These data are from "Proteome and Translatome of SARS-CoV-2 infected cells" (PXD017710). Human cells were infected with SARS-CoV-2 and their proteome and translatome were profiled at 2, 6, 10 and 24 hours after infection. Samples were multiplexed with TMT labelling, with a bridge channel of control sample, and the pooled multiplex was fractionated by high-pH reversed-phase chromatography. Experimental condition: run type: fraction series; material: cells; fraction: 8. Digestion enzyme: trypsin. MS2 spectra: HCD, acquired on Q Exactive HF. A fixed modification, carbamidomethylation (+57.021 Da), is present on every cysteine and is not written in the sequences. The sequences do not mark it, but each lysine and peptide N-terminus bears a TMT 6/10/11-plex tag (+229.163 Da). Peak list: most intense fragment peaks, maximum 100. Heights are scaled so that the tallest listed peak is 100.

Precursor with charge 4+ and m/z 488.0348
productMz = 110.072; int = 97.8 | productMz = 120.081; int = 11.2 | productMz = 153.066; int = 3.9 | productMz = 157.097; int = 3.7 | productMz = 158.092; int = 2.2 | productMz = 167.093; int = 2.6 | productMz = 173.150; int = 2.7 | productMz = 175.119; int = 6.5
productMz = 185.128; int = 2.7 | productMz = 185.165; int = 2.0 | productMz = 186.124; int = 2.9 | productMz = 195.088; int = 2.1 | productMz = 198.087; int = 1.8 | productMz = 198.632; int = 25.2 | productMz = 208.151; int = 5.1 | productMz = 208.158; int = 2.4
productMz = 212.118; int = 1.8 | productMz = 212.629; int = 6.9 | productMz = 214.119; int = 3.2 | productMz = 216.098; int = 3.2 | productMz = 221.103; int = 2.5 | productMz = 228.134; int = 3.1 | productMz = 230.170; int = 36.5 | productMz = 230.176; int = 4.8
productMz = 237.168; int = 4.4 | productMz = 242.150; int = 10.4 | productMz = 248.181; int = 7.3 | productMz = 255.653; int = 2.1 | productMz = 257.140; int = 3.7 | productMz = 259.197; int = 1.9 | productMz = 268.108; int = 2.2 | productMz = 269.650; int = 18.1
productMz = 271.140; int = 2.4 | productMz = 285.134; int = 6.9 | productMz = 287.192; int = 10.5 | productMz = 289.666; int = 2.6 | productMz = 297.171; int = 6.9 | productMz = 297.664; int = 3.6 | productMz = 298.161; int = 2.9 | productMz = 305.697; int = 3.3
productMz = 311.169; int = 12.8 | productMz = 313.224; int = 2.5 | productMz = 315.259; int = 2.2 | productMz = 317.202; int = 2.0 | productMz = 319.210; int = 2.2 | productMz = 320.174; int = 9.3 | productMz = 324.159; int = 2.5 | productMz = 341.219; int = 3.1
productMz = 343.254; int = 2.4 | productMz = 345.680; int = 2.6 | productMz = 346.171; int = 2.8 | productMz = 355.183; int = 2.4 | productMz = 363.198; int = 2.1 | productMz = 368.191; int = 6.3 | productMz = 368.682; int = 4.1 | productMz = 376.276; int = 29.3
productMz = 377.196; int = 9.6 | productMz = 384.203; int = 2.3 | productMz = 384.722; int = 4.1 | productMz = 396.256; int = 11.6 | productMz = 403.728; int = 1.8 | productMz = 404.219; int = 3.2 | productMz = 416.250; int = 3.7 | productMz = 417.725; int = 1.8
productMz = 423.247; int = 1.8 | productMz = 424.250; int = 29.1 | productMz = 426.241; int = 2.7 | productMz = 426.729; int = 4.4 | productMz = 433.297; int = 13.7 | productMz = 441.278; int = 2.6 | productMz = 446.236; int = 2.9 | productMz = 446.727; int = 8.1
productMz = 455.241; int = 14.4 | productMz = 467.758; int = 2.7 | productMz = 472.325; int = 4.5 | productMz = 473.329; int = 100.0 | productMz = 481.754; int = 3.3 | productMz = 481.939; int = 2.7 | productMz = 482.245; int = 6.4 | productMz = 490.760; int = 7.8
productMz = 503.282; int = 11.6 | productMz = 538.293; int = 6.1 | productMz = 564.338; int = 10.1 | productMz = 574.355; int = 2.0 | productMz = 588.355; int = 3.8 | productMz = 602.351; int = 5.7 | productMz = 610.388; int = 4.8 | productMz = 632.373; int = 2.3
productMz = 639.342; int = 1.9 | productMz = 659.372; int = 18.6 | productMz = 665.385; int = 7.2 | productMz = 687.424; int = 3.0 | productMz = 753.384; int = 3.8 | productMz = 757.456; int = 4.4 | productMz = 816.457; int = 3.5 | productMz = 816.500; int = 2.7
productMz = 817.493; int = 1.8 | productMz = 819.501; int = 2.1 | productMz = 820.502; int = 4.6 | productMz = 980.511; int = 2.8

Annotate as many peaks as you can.
473.329 = y2, 110.072 = imm H, 230.170 = tag ion, 376.276 = y1, 424.250 = b2, 269.650 = b3²⁺, 455.241 = b7²⁺, 311.169 = b4-H2O²⁺, 396.256 = a2, 120.081 = imm F, 287.192 = b1, 242.150 = internal GAI, 377.196 = b5²⁺, 320.174 = b4²⁺, 446.727 = b7-NH3²⁺, 490.760 = b8²⁺, 212.629 = b2²⁺, 285.134 = internal FH, 482.245 = b8-NH3²⁺, 368.191 = b5-H2O²⁺, 538.293 = b3, 610.388 = y3, 757.456 = y4, 237.168 = y2²⁺, 426.729 = b6²⁺, 368.682 = b5-NH3²⁺, 753.384 = b5, 257.140 = internal FH-CO, 157.097 = internal VG, 481.754 = b8-H2O²⁺, 305.697 = y3²⁺, 216.098 = internal NT, 214.119 = internal NV, 228.134 = internal VGA, 341.219 = internal VGAI, 446.236 = b7-H2O²⁺, 186.124 = internal NV-CO, 980.511 = b8, 185.128 = internal AI, 271.140 = internal NVG, 384.203 = internal VFH, 259.197 = a1, 639.342 = b4, 417.725 = b6-H2O²⁺, 198.087 = internal NT-H2O

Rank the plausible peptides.
GHNTNVGAIVFHPK (firm)